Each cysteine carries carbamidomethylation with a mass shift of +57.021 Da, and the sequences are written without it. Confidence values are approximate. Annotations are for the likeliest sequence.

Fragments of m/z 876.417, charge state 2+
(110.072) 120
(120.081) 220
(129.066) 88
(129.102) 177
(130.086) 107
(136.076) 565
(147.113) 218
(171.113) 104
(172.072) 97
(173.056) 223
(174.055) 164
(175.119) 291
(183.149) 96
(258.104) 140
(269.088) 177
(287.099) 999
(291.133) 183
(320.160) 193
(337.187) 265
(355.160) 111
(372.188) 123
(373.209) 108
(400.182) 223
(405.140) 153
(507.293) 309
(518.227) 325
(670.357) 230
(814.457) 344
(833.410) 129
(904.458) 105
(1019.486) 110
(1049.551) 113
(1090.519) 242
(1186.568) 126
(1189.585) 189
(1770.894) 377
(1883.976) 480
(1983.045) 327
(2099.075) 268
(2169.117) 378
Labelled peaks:
- 147.11: y1
- 337.19: y2
- 507.29: y4
- 670.36: y5
- 833.41: y6
- 904.46: y7
- 1019.49: y8
- 1090.52: y9
- 1189.59: y10
- 173.06: b2
- 287.10: b3
- 400.18: b4
- 129.10: y1-18
- 130.09: y1-17
- 320.16: y2-17
- 269.09: b3-18
- 372.19: a4
- 171.11: internal-VA
- 172.07: internal-GN
- 136.08: Imm-Y
Possible peptides:
- DGNLYVADAYYGIW[+3.9949]K (probable, 90%)
Mods: oxidation to kynurenine on W14; Monoisotopic mass: 1750.8203 Da; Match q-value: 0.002

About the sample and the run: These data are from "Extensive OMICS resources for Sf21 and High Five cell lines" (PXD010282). The study's record names Spodoptera frugiperda and Trichoplusia ni. Sample conditions: strain: Sf21; material: cells; extract: tryptic peptides, high pH reversed-phase prefractionated; method: MaxQuant Andromeda peak list, HCD FTMS. The proteins were cleaved with trypsin. Fragments with a clear isotope pattern were recalculated as singly charged ions.